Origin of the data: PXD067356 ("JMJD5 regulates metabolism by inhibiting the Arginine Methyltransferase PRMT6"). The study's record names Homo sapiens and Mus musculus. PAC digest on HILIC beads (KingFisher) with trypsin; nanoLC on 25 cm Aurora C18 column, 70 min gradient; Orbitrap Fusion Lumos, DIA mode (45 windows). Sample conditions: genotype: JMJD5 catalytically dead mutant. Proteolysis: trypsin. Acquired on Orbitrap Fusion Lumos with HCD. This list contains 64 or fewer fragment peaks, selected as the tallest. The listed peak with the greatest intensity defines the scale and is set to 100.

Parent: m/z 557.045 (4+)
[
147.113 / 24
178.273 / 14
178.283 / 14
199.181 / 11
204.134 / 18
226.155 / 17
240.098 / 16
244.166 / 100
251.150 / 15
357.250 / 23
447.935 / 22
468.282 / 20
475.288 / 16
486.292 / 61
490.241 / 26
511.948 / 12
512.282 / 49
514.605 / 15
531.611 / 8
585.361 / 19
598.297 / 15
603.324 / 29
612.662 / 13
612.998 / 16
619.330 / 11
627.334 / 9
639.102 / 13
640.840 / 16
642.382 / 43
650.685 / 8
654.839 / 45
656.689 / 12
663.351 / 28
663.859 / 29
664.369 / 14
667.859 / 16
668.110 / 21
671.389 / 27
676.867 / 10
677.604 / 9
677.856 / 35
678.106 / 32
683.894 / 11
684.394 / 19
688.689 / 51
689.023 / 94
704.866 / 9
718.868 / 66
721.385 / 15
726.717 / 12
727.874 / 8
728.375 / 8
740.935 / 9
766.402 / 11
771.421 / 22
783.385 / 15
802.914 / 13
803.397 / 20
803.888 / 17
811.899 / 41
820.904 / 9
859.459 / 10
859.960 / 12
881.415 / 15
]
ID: EQLHLYDTRGLQEGVELPK
How sure: high
Molecular formula: C98H157N27O32
Theoretical neutral mass: 2224.1488 Da
Explained intensity: 49%
Cleavages seen: 11 of 18
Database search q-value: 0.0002
Protein: NF-kappa-B inhibitor-interacting Ras-like protein 1 (NKIRAS1, Q9NYS0)
Species: Homo sapiens
Observed mass: 2224.151 Da
Order taken from the database: E1-Q2, L3-H4, D7-Q12
Matched peaks:
y1 +K 147.113
y2 +P 244.166
y3 +L 357.250
y4 +E 486.292
y5 +V 585.361
y6 +G 642.382
y7 +E 771.421
y13++ 721.385
y14++ +Y 802.914
y15++ +L 859.459
y17+++ +LH 656.689
b12++ 727.874
b14++ +EG 820.904
y2-H2O 226.155
y4-H2O 468.282
b2-H2O 240.098
b4-H2O 490.241
b5-H2O 603.324
b7-H2O 881.415
b10-H2O++ 598.297
b11-H2O++ 654.839
b12-H2O++ 718.868
b13-H2O++ 783.385
b14-H2O++ 811.899
int. LH 251.150
b12++ 13C 728.375
y15++ 13C 859.960